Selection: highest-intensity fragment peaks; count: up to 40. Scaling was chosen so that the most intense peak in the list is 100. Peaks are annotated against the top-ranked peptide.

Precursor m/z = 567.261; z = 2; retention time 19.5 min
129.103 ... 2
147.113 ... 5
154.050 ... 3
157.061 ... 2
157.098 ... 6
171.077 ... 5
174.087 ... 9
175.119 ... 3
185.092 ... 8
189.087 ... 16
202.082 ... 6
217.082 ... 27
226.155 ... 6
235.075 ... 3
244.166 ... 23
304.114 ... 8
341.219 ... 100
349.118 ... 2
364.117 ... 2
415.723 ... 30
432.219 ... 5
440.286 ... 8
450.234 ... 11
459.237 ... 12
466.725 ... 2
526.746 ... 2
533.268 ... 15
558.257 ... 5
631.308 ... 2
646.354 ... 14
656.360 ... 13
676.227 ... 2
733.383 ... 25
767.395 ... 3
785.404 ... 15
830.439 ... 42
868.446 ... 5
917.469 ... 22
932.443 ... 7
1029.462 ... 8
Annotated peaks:
129.103 → y1-H2O
147.113 → y1
174.087 → a2
189.087 → int ES-CO
202.082 → b2
217.082 → int ES
226.155 → y2-H2O
235.075 → int SM[+15.9949]
244.166 → y2
341.219 → y3
349.118 → b3
364.117 → int SM[+15.9949]E
440.286 → y4
466.725 → y8^2
558.257 → precursor-H2O^2
656.360 → y6
676.227 → b6-H2O
767.395 → y7-H2O
785.404 → y7
868.446 → y8-CH4SO
932.443 → y8
Suggested sequence: NSM[+15.9949]ESEVPPK
Probability: 0.99
Modifications: oxidation on M3 | Molecular formula: C46H76N12O19S | Monoisotopic mass: 1132.5070 Da | Intensity explained: 54% | Bonds covered: 7 of 9 | Organism: Homo sapiens | Precursor neutral mass: 1132.507 Da

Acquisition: The material is from Homo sapiens. Digestion: trypsin. Which fragmentation method? HCD.